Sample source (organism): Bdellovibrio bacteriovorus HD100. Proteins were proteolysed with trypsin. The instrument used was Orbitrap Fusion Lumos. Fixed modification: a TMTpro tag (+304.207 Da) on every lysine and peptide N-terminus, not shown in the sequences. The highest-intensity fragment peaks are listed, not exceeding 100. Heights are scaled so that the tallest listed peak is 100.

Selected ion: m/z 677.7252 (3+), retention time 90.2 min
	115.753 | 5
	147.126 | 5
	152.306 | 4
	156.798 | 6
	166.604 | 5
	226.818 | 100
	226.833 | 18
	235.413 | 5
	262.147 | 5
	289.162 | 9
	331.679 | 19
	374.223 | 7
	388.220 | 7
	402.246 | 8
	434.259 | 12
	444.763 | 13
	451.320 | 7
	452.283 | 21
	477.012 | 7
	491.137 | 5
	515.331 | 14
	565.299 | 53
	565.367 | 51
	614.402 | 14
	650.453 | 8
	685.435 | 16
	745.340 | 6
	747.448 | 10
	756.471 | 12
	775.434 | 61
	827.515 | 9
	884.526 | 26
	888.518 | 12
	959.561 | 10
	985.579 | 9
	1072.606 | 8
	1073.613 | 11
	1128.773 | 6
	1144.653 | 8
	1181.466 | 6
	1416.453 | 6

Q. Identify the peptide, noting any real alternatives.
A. EMPILASTGAAAVLLGGR (confidence 0.99)

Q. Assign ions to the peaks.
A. 775.434: b4, 565.299: b2, 884.526: y10, 685.435: y7, 515.331: y5, 614.402: y6, 756.471: y8, 888.518: b5, 434.259: b1, 959.561: b6, 985.579: y11, 827.515: y9, 289.162: y3, 402.246: y4, 1072.606: y12

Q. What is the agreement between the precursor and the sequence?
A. Against the calculated m/z of 677.7246, the error is +0.9 ppm.

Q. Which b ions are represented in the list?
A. b1, b2, b4, b5 and b6.

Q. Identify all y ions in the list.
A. y3, y4, y5, y6, y7, y8, y9, y10, y11 and y12.